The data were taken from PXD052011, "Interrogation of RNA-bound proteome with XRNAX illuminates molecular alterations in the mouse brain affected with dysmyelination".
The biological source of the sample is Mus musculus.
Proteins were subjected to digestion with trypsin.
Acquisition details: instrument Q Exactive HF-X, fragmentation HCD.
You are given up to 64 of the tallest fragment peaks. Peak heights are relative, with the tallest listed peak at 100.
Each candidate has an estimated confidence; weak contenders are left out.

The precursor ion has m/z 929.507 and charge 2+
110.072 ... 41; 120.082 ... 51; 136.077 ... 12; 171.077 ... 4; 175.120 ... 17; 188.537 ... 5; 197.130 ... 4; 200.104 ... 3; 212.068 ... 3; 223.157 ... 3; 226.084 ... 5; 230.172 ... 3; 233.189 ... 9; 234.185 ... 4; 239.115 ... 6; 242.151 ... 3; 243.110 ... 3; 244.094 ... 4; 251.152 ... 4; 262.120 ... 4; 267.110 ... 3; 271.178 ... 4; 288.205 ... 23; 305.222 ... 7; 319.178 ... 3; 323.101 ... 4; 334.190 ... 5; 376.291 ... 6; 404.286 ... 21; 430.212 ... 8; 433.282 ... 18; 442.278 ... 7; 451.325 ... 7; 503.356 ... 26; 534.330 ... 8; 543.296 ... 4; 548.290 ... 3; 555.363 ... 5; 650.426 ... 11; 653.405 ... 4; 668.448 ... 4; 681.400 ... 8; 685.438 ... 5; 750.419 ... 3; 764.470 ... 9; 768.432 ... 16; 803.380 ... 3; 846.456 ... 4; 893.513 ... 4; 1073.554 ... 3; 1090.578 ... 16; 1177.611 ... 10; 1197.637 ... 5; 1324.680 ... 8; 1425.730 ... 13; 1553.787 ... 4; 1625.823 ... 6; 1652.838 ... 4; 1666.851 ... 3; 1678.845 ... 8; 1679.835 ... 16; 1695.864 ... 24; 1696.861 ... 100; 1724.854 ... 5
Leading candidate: [+304.2071]-QTFSPFGQIMEIR
Posterior probability: 99%
Formula: C78[13C]7H133N19[15N]2O23S
Calculated monoisotopic mass: 1856.9779 Da
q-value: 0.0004
Residues whose order the peaks leave open: P5-F6, G7-Q8, M10-E11
Peaks accounted for: 120.082 F immonium, 175.120 y1, 271.178 y2-NH3, 288.205 y2, 430.212 internal PFGQ, 534.330 b2, 543.296 internal PFGQI, 548.290 y4, 653.405 a3, 681.400 b3, 750.419 b4-H2O, 768.432 b4, 846.456 y7, 1073.554 y9-NH3, 1090.578 y9, 1177.611 y10, 1197.637 b8, 1324.680 y11, 1425.730 y12, 1553.787 b11-NH3, 1666.851 b12-NH3